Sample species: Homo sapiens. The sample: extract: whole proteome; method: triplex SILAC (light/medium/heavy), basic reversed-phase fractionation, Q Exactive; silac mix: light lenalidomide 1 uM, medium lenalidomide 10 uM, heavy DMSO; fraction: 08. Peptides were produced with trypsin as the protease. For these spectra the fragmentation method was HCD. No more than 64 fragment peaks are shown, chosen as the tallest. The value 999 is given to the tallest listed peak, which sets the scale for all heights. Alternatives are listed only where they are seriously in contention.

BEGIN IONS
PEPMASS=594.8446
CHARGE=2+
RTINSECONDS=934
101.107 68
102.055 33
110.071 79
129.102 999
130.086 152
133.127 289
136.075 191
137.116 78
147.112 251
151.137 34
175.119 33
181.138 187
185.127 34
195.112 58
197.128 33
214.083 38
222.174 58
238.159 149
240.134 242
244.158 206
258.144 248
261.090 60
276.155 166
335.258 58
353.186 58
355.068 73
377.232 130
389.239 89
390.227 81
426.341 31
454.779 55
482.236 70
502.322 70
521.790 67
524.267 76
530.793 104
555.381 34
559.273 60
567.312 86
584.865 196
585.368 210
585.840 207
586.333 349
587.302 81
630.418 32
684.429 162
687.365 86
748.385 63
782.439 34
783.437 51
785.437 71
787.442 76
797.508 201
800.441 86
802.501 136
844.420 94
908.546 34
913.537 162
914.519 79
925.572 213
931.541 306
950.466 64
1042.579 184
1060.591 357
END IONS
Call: KEETAKLIEK
Assignment confidence: very high
Modifications: none
Mass error: -1.3 ppm
Intensity explained: 57%
Bonds covered: 8 of 9
Taxon: Homo sapiens
Neutral mass: 1187.675 Da
Order not shown by the fragments: T4-A5
Explained peaks: 101.107 (a1), 102.055 (Imm-E), 129.102 (y1-H2O), 130.086 (y1-NH3), 147.112 (y1), 240.134 (b2-H2O), 258.144 (b2), 276.155 (y2), 389.239 (y3), 502.322 (y4), 521.790 (b9²⁺), 530.793 (y9²⁺), 559.273 (b5), 585.840 (precursor-H2O²⁺), 586.333 (precursor-NH3²⁺), 630.418 (y5), 684.429 (y6-NH3), 687.365 (b6), 782.439 (b7-H2O), 800.441 (b7), 802.501 (y7), 913.537 (b8), 914.519 (y8-NH3), 931.541 (y8), 1042.579 (b9), 1060.591 (y9)